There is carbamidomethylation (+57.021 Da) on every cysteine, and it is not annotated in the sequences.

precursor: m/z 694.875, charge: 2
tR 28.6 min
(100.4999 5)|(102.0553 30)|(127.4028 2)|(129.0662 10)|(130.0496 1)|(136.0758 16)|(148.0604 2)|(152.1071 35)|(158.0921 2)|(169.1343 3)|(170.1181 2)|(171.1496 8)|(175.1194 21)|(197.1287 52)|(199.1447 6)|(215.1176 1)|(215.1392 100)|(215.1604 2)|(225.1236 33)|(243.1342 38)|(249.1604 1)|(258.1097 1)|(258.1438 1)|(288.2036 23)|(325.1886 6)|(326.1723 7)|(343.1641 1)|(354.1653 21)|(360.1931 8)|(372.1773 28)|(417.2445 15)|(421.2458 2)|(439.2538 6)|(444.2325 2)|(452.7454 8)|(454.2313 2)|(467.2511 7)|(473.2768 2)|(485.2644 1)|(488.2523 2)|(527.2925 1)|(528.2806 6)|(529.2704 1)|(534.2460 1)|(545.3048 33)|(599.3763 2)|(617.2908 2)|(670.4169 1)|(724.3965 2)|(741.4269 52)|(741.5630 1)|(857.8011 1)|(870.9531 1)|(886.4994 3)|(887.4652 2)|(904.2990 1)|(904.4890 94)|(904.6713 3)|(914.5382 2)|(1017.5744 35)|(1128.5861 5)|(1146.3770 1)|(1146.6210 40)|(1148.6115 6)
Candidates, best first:
1. EIEIYK[+68.0262]QELR	confident, 99%
Mods: crotonylation on K6; Elemental formula: C63H101N15O20; Cleavages seen: 8 of 9; Protein's organism: Escherichia coli; Precursor neutral mass: 1387.735 Da; Order not fixed by the main ion series: E1-I2
What each peak is: 102.0553 -> a1 | 136.0758 -> imm(Y) | 158.0921 -> y1-NH3 | 175.1194 -> y1 | 215.1392 -> a2 | 225.1236 -> b2-H2O | 243.1342 -> b2 | 258.1097 -> int QE | 288.2036 -> y2 | 325.1886 -> int K[+68.0262]Q | 354.1653 -> b3-H2O | 360.1931 -> int YK[+68.0262] | 372.1773 -> b3 | 417.2445 -> y3 | 444.2325 -> y6-NH3^2+ | 452.7454 -> y6^2+ | 454.2313 -> int K[+68.0262]QE | 467.2511 -> b4-H2O | 473.2768 -> int IYK[+68.0262] | 485.2644 -> b4 | 488.2523 -> int YK[+68.0262]Q | 527.2925 -> y4-H2O | 528.2806 -> y4-NH3 | 545.3048 -> y4 | 617.2908 -> int YK[+68.0262]QE | 724.3965 -> y5-NH3 | 741.4269 -> y5 | 887.4652 -> y6-NH3 | 904.4890 -> y6 | 1017.5744 -> y7 | 1146.6210 -> y8

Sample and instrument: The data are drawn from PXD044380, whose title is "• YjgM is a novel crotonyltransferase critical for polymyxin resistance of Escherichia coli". The biological material was derived from Escherichia coli. Sample conditions: material: whole-cell protein; genotype: wild type; extract: crotonyl-lysine peptide enrichment. The proteins underwent trypsin digestion. Instrument = Q Exactive; fragmentation = HCD.